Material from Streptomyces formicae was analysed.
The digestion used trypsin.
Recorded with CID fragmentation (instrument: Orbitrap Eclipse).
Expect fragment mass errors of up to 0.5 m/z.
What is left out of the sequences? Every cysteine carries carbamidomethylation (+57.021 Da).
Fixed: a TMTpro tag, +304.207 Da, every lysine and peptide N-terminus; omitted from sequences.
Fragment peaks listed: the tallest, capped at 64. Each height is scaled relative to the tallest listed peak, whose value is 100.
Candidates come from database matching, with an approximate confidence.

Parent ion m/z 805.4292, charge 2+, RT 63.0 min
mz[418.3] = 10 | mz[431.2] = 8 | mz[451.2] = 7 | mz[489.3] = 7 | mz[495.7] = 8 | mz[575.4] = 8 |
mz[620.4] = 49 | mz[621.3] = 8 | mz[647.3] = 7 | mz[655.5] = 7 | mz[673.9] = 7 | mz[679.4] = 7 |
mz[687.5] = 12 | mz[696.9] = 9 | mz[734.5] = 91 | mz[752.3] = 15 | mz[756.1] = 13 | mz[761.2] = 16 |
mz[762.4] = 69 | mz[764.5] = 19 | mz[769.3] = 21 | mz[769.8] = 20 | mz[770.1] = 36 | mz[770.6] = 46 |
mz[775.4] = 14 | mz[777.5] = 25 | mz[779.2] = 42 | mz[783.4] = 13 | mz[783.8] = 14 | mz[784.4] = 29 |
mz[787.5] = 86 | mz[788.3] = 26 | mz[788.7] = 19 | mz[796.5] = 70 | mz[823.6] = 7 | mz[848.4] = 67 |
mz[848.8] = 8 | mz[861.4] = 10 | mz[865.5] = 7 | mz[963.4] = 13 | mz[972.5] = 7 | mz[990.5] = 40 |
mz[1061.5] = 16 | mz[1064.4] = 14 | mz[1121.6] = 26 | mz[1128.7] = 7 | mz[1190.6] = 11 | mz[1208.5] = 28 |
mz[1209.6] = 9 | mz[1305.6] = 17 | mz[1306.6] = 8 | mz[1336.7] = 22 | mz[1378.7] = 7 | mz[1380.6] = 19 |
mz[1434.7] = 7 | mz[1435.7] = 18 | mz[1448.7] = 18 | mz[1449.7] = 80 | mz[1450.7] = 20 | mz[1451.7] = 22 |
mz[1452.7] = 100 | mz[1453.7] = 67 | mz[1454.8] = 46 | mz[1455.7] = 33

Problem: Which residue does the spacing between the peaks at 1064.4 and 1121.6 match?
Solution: They sit 57.2 apart, and that matches glycine (G) (residue mass 57.0).

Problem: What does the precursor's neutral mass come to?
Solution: Using (m/z − 1.00728) × 2, the mass is 1608.844 Da.

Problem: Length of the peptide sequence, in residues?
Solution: Residue count: 12.

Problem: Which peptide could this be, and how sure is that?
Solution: PSGTDVEAFQVR (near certain, 99%)

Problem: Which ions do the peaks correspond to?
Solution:
m/z 489.3: b2
m/z 620.4: y5
m/z 621.3: y5 13C
m/z 647.3: b4
m/z 762.4: b5
m/z 796.5: precursor-H2O^2
m/z 848.4: y7
m/z 861.4: b6
m/z 963.4: y8
m/z 972.5: b7-H2O
m/z 990.5: b7
m/z 1061.5: b8
m/z 1064.4: y9
m/z 1121.6: y10
m/z 1190.6: b9-H2O or y11-H2O
m/z 1208.5: y11 or b9
m/z 1336.7: b10
m/z 1435.7: b11

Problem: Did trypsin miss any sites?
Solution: No.

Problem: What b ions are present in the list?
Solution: b2, b4, b5, b6, b7, b8, b10 and b11.

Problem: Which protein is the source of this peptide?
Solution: Putative membrane protein (KY5_1313, A0A291Q3M7), residues 346 to 357.

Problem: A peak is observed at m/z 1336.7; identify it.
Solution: m/z 1336.7 is b10: the first 10 residues (PSGTDVEAFQ), charge 1+.